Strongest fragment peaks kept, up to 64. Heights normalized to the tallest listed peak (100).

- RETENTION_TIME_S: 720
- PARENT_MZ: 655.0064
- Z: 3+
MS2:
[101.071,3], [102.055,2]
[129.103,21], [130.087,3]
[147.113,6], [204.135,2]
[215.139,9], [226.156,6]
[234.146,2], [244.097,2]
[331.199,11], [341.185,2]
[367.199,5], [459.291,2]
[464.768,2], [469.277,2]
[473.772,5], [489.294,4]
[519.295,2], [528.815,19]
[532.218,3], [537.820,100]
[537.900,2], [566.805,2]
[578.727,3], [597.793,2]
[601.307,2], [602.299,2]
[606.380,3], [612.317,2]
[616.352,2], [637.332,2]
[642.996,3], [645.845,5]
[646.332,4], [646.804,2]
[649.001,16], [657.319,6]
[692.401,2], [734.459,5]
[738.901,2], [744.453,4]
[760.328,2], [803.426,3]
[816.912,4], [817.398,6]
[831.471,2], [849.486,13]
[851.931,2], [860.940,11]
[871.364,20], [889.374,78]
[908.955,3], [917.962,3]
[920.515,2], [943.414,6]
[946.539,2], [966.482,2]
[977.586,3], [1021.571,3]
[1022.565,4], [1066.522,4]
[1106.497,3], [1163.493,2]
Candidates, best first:
  ELDEMRDPKDKFKPSK (prob. 0.98)
PTMs: none
Molecular formula: C85H139N23O28S
Calculated mass: 1961.9881 Da
Organism: Methanococcus maripaludis
Measured neutral mass: 1961.997 Da
Residues the ladder does not order: E1-L2, M5-D7, K11-F12
Peak assignments:
a1	102.06
y1-H2O	129.10
y1-NH3	130.09
y1	147.11
a2	215.14
int. PK	226.16
y2	234.15
y3	331.20
int. DPK	341.19
y4	459.29
int. PKDK	469.28
y8 2+	489.29
int. KDKF	519.30
y9-H2O 2+	528.82
int. DEMR	532.22
y9 2+	537.82
prec-H2O 3+	649.00
y6	734.46
y12 2+	738.90
y13 2+	803.43
b13 2+	816.91
y7-H2O	831.47
y7	849.49
y14-H2O 2+	851.93
y14 2+	860.94
b7-H2O	871.36
b7	889.37
b15 2+	908.96
y8	977.59

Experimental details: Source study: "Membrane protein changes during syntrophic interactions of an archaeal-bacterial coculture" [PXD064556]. Species listed for the study: Nitratidesulfovibrio vulgaris str. Hildenborough and Methanococcus maripaludis S2. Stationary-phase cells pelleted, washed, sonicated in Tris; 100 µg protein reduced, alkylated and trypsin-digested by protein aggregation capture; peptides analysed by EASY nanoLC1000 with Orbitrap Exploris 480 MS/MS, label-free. The sample: treatment: monoculture; material: whole cells; medium: CCMA medium, anaerobic, 37 °C; time: stationary phase. Digestion: trypsin. MS/MS on Orbitrap Exploris 480, fragmentation by HCD.